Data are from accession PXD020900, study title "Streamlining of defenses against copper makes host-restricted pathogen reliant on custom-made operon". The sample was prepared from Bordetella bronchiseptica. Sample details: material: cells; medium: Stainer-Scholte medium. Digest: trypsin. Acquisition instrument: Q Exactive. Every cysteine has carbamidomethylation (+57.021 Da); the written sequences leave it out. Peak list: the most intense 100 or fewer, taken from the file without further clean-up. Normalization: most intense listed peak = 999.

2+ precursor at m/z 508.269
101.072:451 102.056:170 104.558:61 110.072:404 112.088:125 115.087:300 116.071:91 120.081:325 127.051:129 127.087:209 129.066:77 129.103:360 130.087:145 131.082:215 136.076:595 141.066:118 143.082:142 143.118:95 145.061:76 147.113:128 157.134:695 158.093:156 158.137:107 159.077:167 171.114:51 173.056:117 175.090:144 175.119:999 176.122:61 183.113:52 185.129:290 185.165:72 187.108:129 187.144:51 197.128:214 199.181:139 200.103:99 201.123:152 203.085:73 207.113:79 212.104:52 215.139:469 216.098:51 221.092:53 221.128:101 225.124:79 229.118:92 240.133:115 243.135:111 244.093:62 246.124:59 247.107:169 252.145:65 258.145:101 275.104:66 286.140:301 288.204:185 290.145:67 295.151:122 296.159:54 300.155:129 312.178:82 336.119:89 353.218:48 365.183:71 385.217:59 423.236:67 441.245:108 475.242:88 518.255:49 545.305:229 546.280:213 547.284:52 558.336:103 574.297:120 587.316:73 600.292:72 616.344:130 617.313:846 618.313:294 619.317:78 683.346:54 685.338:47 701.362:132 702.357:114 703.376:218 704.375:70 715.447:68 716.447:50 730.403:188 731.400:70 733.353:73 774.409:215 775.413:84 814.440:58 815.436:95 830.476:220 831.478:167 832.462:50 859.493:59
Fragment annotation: y(1) = 175.119, y(2) = 312.178, y(3) = 475.242, y(4) = 546.280, y(5) = 617.313, y(6) = 730.403, b(2) = 173.056, b(3) = 286.140, y(1)-NH3 = 158.093, y(2)-NH3 = 295.151, y(5)-NH3 = 600.292, a(2) = 145.061, a(3) = 258.145, H immonium = 110.072, R-NH3 immonium = 112.088, Y immonium = 136.076, y(1) iso1 = 176.122, y(4) iso1 = 547.284, y(5) iso1 = 618.313, y(5) iso2 = 619.317, y(6) iso1 = 731.400
Possible sequences: {"GDLIAAYHR": "very strong, 99%"}
Monoisotopic mass: 1014.5247 Da | Bonds covered: 7 of 8 | Taxon: Bordetella bronchiseptica | Order not fixed by the main ion series: G1-D2